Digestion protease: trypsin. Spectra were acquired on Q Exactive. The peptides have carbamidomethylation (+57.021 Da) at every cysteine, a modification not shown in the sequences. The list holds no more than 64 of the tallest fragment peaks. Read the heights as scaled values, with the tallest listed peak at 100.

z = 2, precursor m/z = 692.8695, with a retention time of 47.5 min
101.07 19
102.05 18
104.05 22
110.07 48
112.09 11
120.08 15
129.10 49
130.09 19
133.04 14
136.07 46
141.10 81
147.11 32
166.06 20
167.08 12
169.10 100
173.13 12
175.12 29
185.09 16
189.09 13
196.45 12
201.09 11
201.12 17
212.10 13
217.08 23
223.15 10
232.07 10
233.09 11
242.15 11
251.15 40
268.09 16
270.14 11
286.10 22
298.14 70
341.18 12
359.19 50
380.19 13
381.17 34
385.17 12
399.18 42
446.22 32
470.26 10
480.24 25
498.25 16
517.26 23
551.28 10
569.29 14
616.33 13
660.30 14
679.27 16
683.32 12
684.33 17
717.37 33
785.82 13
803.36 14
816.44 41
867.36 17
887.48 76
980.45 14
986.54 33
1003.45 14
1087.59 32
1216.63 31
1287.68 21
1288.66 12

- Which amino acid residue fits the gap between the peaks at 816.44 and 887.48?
  The residue matching the gap of 71.04 is alanine (A), residue mass 71.04.

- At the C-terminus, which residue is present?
  Lysine (K).

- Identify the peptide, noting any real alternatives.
  - PAETVAVTVASPDK	99%

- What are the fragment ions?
  imm. E 102.05
y(1)-H2O 129.10
y(1)-NH3 130.09
a(2) 141.10
y(1) 147.11
SP-H2O internal 167.08
b(2) 169.10
TV-CO internal 173.13
SP internal 185.09
AE internal 201.09
TV internal 201.12
a(3) 270.14
b(3) 298.14
y(3)-H2O 341.18
y(3) 359.19
b(4)-H2O 381.17
b(4) 399.18
y(4) 446.22
a(5) 470.26
b(5)-H2O 480.24
b(5) 498.25
y(5) 517.26
b(6)-H2O 551.28
b(6) 569.29
y(6) 616.33
y(7) 717.37
y(8) 816.44
y(9) 887.48
y(10) 986.54
y(11) 1087.59
y(12) 1216.63
y(13) 1287.68

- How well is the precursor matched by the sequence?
  -0.1 ppm, based on a calculated m/z of 692.8696.

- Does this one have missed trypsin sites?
  No site was missed.

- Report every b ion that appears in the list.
  b2, b3, b4, b5 and b6.